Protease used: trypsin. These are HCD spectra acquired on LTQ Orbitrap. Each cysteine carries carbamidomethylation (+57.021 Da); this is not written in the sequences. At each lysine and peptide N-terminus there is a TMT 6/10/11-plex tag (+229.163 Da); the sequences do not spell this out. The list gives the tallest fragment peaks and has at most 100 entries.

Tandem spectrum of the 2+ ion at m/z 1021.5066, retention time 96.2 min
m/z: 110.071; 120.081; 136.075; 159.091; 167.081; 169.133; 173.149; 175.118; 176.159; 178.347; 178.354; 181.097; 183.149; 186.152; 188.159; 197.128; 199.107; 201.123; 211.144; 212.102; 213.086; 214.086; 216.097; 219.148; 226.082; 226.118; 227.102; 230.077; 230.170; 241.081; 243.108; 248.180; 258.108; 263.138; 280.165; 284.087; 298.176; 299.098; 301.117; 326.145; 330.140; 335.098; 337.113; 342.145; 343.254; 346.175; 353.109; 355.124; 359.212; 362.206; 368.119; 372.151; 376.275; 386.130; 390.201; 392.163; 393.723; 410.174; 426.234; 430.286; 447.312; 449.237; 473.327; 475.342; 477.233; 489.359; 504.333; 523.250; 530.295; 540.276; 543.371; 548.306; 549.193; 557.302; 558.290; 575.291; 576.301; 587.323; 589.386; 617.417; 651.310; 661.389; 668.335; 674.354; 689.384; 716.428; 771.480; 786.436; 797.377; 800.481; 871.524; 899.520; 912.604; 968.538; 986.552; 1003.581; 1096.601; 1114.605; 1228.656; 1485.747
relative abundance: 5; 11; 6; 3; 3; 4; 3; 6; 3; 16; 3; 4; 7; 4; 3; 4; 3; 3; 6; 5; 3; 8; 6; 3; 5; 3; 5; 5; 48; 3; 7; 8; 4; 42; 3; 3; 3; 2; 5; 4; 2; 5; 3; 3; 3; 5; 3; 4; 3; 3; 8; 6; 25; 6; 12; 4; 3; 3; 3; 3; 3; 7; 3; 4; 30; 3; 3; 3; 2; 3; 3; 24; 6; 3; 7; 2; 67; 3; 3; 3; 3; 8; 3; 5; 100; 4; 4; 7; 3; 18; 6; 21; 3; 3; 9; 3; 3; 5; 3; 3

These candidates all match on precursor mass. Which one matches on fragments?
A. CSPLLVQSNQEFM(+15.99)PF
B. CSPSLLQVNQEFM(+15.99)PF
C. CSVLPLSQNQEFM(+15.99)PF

Best fit: C
b and y ions with a match: 8 for A, 7 for B and 12 for C.

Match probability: 90%
Assignments: 120.08 immonium F, 183.15 internal LP-CO, 201.12 internal LS, 211.14 internal LP, 216.10 internal SQ, 230.17 tag ion, 243.11 internal QN, 258.11 internal QE, 263.14 y2, 280.17 internal PLS-H2O, 298.18 internal PLS, 330.14 internal SQN, 346.18 y3-CH4SO, 362.21 a1, 372.15 internal NQE, 390.20 b1, 392.16 y3-H2O, 410.17 y3, 426.23 internal PLSQ, 449.24 a2, 477.23 b2, 540.28 internal PLSQN, 548.31 a3, 558.29 b3-H2O, 576.30 b3, 661.39 a4, 668.34 internal PLSQNQ, 689.38 b4, 786.44 b5, 871.52 a6, 899.52 b6, 968.54 b7-H2O, 986.55 b7, 1096.60 b8-H2O, 1114.61 b8, 1228.66 b9, 1485.75 b11